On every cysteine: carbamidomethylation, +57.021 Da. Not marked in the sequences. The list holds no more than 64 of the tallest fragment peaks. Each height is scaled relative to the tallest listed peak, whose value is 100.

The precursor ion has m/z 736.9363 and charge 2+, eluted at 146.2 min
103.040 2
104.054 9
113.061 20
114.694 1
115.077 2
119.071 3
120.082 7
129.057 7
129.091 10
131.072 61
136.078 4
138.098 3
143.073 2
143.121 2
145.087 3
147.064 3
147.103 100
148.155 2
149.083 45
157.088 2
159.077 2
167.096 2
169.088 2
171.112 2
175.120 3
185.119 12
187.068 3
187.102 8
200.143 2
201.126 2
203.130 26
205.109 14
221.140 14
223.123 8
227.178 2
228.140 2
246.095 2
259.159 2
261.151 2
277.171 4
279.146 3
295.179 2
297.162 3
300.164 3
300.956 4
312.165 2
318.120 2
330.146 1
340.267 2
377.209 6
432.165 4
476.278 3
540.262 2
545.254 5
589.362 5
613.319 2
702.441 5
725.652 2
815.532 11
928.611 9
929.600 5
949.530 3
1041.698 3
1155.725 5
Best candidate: DAMNLILLLVTEK
Confidence: 90%
Modified residues: none
Molecular formula: C66H117N15O20S
Calculated monoisotopic mass: 1471.8320 Da
Precursor error: +17.7 ppm
Bond coverage: 9 of 12
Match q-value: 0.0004
Organism: Homo sapiens
Observed mass: 1471.858 Da
Termini: one end was not made by the enzyme
Residues the ladder does not order: D1-A2, T11-K13
Ion assignments:
103.040 2 unassigned
104.054 9 imm. M
113.061 20 unassigned
114.694 1 unassigned
115.077 2 unassigned
119.071 3 unassigned
120.082 7 unassigned
129.057 7 unassigned
129.091 10 unassigned
131.072 61 unassigned
136.078 4 unassigned
138.098 3 unassigned
143.073 2 unassigned
143.121 2 unassigned
145.087 3 unassigned
147.064 3 unassigned
147.103 100 unassigned
148.155 2 unassigned
149.083 45 unassigned
157.088 2 unassigned
159.077 2 a2
167.096 2 unassigned
169.088 2 unassigned
171.112 2 unassigned
175.120 3 unassigned
185.119 12 unassigned
187.068 3 b2
187.102 8 unassigned
200.143 2 unassigned
201.126 2 unassigned
203.130 26 unassigned
205.109 14 unassigned
221.140 14 unassigned
223.123 8 unassigned
227.178 2 unassigned
228.140 2 unassigned
246.095 2 unassigned
259.159 2 unassigned
261.151 2 unassigned
277.171 4 unassigned
279.146 3 unassigned
295.179 2 unassigned
297.162 3 unassigned
300.164 3 unassigned
300.956 4 unassigned
312.165 2 unassigned
318.120 2 b3
330.146 1 unassigned
340.267 2 unassigned
377.209 6 y3
432.165 4 b4
476.278 3 y4
540.262 2 unassigned
545.254 5 unassigned
589.362 5 y5
613.319 2 unassigned
702.441 5 y6
725.652 2 unassigned
815.532 11 y7
928.611 9 y8
929.600 5 unassigned
949.530 3 unassigned
1041.698 3 y9
1155.725 5 y10

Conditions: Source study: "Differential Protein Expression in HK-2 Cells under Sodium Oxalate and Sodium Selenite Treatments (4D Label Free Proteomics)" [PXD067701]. Species: Homo sapiens. Sample conditions: strain: HK-2; material: cells; treatment: sodium oxalate. The digest was prepared with trypsin. Peptides were fragmented with HCD and the spectra were recorded on Q Exactive.